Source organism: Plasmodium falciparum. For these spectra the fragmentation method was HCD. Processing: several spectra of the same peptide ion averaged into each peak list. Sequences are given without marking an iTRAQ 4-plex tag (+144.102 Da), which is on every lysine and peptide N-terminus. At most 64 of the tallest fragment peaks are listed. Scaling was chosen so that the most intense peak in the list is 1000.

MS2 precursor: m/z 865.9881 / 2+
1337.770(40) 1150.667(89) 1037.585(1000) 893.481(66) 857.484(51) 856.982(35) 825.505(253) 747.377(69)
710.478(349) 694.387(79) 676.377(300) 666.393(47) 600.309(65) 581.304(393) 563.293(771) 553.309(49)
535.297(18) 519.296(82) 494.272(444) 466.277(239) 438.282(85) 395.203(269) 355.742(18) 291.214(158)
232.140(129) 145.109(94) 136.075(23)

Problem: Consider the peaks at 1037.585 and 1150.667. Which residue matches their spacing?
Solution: Gap 113.082: leucine or isoleucine (L/I), residue mass 113.084.

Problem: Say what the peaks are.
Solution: immonium Y 136.075, intact tag 145.109, b1 232.140, y1 291.214, b2 395.203, y2 438.282, a3 466.277, b3 494.272, y6^2+ 519.296, int. DKF 535.297, a4 553.309, b4-H2O 563.293, b4 581.304, int. PDDK 600.309, a5 666.393, b5-H2O 676.377, b5 694.387, y3 710.478, int. PDDKF 747.377, y4 825.505, precursor-H2O^2+ 856.982, precursor-H2O^2+ isotope 857.484, y6 1037.585, y7 1150.667

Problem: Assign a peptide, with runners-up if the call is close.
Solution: SYVSIPDDKFK (confidence 99%)

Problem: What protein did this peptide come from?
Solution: Falcipain-3 (FP3, Q8IIL0), residues 378 to 388.

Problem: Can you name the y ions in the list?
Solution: y1, y2, y3, y4, y6 and y7.

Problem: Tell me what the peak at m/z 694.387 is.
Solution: At m/z 694.387 the ion is b5, which denotes the first 5 residues (SYVSI), charge 1+.

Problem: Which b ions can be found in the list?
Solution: b1, b2, b3, b4 and b5.